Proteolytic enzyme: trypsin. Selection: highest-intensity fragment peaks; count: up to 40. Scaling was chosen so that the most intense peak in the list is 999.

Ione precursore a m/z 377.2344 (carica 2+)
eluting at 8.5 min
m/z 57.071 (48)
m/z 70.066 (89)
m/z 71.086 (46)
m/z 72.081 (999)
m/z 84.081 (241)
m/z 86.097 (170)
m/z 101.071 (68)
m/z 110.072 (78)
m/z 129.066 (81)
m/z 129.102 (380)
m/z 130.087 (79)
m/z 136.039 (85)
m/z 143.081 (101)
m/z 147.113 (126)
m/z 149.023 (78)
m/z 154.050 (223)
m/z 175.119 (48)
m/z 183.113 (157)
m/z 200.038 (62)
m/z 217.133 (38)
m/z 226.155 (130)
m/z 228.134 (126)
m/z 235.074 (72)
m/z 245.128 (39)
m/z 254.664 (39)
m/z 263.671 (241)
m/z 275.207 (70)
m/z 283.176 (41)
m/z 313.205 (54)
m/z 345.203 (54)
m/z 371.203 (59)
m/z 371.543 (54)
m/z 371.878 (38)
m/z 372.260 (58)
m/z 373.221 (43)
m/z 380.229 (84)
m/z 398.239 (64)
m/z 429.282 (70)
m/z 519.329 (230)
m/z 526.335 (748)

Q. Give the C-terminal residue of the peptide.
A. K, that is, lysine.

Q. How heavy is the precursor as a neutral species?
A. By the relation M = (m/z − 1.00728) × 2, M is 752.454 Da.

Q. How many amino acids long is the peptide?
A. 8 residues in total.

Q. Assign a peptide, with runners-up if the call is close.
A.
1. GAVPGPKK [confident, 99%]

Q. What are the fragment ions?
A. 70.066: immonium P, 72.081: immonium V, 84.081: immonium K-NH3, 101.071: a2+, 129.066: b2+, 129.102: y1-H2O+, 130.087: y1-NH3+, 147.113: y1+, 226.155: int PK, 228.134: b3+, 263.671: y5++, 275.207: y2+, 283.176: int GPK, 313.205: y6++, 372.260: y3+, 380.229: int PGPK, 429.282: y4+, 526.335: y5+

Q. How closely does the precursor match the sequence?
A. The error is -0.3 ppm relative to the theoretical m/z of 377.2345.

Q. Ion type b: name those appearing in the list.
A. b2 and b3.

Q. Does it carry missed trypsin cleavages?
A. 1 missed, following K7.

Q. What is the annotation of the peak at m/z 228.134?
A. The ion b3+ accounts for m/z 228.134: the first 3 residues (GAV), charge 1+.